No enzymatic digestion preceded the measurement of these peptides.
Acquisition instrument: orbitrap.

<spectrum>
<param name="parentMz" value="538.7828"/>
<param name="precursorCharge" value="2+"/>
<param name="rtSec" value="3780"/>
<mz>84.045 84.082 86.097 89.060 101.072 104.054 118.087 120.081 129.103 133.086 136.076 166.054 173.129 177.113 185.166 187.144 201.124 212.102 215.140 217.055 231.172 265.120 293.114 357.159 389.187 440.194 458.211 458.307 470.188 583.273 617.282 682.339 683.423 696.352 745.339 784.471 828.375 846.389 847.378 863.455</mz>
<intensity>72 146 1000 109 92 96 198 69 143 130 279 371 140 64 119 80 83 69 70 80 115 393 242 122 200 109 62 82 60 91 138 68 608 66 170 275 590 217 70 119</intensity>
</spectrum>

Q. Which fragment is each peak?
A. imm. E-H2O = 84.045; imm. K-NH3 = 84.082; imm. L/I = 86.097; imm. Q = 101.072; imm. M = 104.054; y1 = 118.087; y2 = 231.172; internal PMQ = 357.159; b3 = 389.187; internal PMQT = 458.211; b5 = 617.282; b6 = 745.339; b7-H2O = 828.375; b7 = 846.389

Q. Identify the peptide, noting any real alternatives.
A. KEMPMQTLV
ID confidence: 90%

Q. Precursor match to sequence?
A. The theoretical value, m/z 538.7776, yields a relative error of +9.7 ppm.

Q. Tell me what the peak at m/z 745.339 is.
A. m/z 745.339: b6, the first 6 residues (KEMPMQ), charge 1+.

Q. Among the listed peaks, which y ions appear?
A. y1 and y2.

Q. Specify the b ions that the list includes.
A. b3, b5, b6 and b7.